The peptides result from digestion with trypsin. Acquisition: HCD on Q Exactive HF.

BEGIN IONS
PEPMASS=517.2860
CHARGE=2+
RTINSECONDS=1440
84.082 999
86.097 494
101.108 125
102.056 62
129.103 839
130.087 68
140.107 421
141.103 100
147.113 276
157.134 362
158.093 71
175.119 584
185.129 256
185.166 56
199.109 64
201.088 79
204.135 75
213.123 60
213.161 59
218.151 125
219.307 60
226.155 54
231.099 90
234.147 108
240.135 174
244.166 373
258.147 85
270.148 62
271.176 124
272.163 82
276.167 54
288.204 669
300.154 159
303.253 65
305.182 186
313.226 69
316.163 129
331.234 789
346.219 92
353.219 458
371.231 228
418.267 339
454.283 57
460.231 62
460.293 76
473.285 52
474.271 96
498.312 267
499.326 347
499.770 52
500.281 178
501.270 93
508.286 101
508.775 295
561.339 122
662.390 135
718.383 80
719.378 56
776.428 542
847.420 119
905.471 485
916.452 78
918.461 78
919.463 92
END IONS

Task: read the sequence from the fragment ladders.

Precursor m/z 517.2860, charge 2+, neutral mass 1032.557 Da.

y ions: C-terminus first, starting mass water plus a proton (19.018):
y1 175.119: +156.101 = R
y2 276.167: +101.048 = T
y? 460.293: +184.126 = a gap consistent with A + L/I
y? 561.339: +101.046 = T
y? 662.390: +101.051 = T
y? 776.428: +114.038 = N
y? 905.471: +129.043 = E
Delta (MH+ - last y): 128.09 = K

Together the steps give KENTT[184.126]TR, with each open stretch written as its mass.

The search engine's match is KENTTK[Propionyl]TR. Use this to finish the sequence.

- K[Propionyl]: calculated 184.121, observed 184.126
The peptide's calculated mass is 1032.556 Da.

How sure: 90%
Ion assignments: 175.12 y1; 276.17 y2; 460.29 y3; 561.34 y4; 662.39 y5; 776.43 y6; 905.47 y7; 258.15 b2; 158.09 y1-NH3; 272.16 y4-H2O 2+; 240.14 b2-H2O; 101.11 a1; 508.29 parent-H2O 2+; 508.78 parent-NH3 2+; 501.27 internal-NTTK[Propionyl]; 84.08 imm. K-NH3; 102.06 imm. E